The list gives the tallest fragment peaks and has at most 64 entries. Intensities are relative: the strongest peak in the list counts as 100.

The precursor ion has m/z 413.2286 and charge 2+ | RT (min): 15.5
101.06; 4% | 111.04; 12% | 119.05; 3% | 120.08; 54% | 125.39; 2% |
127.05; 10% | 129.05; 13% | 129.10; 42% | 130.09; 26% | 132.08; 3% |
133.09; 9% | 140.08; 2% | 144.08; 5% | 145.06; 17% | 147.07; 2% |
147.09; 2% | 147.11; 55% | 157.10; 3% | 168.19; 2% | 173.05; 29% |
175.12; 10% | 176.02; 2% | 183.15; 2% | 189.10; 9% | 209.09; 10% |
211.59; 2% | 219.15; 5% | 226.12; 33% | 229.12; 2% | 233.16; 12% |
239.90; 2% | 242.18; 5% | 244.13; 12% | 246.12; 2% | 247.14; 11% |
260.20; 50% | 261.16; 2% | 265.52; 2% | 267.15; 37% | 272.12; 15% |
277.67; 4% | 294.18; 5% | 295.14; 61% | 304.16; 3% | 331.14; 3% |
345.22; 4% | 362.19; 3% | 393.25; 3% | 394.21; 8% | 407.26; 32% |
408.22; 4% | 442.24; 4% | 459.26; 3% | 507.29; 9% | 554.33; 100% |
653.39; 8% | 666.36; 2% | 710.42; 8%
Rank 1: DGVFFIK
Estimated probability: 99%
Elemental formula: C41H60N8O10
Observed mass: 824.443 Da
Identified fragments:
120.08	F immonium
129.10	y1-H2O
130.09	y1-NH3
145.06	a2
147.11	y1
157.10	int. GV
173.05	b2
219.15	int. VF-CO
233.16	int. FI-CO
242.18	y2-H2O
244.13	a3
247.14	int. VF
260.20	y2
261.16	int. FI
267.15	int. FF-CO
272.12	b3
277.67	y4^2+
295.14	int. FF
304.16	int. GVF
394.21	int. VFF
407.26	y3
408.22	int. FFI
554.33	y4
653.39	y5
710.42	y6

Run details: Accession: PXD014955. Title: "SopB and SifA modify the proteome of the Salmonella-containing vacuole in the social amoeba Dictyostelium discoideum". Species listed for the study: Dictyostelium discoideum and Salmonella enterica subsp. enterica serovar Typhimurium str. 14028S. Conditions of this sample: fraction: gel slice 4. Digestion protease: trypsin. The instrument was Q Exactive, and the fragmentation method was HCD.